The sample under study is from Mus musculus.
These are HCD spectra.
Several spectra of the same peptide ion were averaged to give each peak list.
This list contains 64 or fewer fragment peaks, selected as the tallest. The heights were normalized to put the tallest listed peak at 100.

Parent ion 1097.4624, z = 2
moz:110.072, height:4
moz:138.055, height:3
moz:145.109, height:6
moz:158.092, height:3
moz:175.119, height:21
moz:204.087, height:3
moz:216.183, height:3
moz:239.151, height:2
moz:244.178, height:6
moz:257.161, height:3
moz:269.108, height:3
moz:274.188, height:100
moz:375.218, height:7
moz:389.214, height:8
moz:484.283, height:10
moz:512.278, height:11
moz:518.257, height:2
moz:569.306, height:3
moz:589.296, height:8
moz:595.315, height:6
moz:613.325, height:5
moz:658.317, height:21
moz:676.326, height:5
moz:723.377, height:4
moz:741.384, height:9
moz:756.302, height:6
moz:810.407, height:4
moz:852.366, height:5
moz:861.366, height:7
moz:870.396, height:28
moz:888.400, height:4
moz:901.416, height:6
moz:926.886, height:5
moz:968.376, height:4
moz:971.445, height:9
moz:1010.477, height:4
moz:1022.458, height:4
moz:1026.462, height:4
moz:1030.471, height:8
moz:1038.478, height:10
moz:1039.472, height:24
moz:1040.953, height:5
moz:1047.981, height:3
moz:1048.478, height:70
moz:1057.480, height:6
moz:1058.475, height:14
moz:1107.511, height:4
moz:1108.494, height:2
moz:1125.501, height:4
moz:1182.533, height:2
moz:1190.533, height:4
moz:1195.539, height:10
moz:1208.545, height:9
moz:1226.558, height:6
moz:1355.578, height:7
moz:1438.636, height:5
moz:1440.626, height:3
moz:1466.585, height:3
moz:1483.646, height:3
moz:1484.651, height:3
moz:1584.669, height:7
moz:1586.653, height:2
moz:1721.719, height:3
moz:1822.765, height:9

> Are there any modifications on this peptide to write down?
Reportable modification: yes; an iTRAQ 4-plex tag on the N-terminus, carbamidomethylation on C6 and phosphorylation on S12.

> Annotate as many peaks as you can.
mz,ion
110.072,immonium H
145.109,intact tag
158.092,y1-NH3
175.119,y1
216.183,a1
244.178,b1
257.161,y2-NH3
269.108,int MH
274.188,y2
375.218,b2
389.214,y3
484.283,a3
512.278,b3
518.257,y4
589.296,y5
595.315,b4-H2O
613.325,b4
658.317,y6-H3PO4
723.377,b5-H2O
741.384,b5
861.366,y15-H3PO4²⁺
870.396,y8-H3PO4
901.416,b6
926.886,y16-H3PO4²⁺
968.376,y8
971.445,y9-H3PO4
1010.477,a7
1038.478,b7
1048.478,p-H3PO4²⁺
1058.475,y10-H3PO4
1125.501,b8
1195.539,y11-H3PO4
1208.545,b9-H2O
1226.558,b9
1355.578,y12-H3PO4
1438.636,b11
1584.669,y14-H3PO4
1721.719,y15-H3PO4
1822.765,b15-H3PO4

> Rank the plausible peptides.
(itraq4)-VMHTQC(cam)HSTPDS(ph)AEDVR (prob. 99%)

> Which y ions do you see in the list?
y1, y2, y3, y4, y5 and y8.